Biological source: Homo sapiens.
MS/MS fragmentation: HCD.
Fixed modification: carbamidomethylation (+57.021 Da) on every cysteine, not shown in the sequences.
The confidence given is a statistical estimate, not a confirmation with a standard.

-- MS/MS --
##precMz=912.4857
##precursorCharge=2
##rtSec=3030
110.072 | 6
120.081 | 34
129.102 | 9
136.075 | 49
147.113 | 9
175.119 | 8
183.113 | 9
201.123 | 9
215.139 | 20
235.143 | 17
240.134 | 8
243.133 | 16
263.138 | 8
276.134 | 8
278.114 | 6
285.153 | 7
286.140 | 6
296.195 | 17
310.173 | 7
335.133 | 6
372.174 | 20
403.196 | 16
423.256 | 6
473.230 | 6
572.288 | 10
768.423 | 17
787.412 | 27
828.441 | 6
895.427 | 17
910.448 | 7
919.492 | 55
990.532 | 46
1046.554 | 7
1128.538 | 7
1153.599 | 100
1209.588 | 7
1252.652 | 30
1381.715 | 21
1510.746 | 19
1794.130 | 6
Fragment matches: y1 (175.119), y8 (919.492), y9 (990.532), y10 (1153.599), y11 (1252.652), y12 (1381.715), y13 (1510.746), b2 (201.123), b5 (572.288), b2-H2O (183.113), b3-H2O (296.195), int TL (215.139), int VY-CO (235.143), int LE (243.133), int VY (263.138), int LEE (372.174), immonium F (120.081), immonium Y (136.075)
Best match: VTLEEVYAGNFVEVVR
Conf.: 0.90
Could also be: n/a
Modified residues: none; Formula: C83H130N20O26; Calculated mass: 1822.9465 Da; Bonds covered: 8 of 15; From protein: DnaJ homolog subfamily B member 11 (DNAJB11, Q9UBS4); Order not shown by the fragments: V1-T2, G9-V15